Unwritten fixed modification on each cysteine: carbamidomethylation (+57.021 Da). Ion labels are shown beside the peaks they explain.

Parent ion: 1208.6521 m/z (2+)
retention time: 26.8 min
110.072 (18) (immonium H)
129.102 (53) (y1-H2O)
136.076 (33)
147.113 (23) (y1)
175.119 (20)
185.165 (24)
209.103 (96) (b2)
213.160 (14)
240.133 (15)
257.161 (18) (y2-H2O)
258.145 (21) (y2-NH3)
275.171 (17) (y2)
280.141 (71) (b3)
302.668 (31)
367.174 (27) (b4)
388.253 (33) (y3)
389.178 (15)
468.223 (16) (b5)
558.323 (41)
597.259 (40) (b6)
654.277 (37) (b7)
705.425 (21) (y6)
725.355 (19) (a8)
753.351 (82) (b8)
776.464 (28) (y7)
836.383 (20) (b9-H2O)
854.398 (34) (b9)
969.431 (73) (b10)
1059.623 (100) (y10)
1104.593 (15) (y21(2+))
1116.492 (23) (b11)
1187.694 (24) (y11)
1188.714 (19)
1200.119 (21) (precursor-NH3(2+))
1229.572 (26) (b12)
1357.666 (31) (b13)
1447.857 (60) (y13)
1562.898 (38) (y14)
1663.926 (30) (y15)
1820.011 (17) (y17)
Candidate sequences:
#1 AHASTEGVTN(+0.98)FLKPSVAGFLLQK [high, 99%]
Chemical formula: C110H174N28O33
Theoretical neutral mass: 2415.2798 Da
Cleavages seen: 17 of 22
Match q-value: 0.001
Precursor neutral mass: 2415.290 Da

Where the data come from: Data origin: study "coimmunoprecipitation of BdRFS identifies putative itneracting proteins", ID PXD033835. This one is from Brachypodium distachyon. Sample conditions: material: leaf; health: healthy; extract: co-immunoprecipitation eluate, in-gel trypsin digest. Digestion enzyme: trypsin. Acquisition details: instrument Q Exactive HF, fragmentation HCD.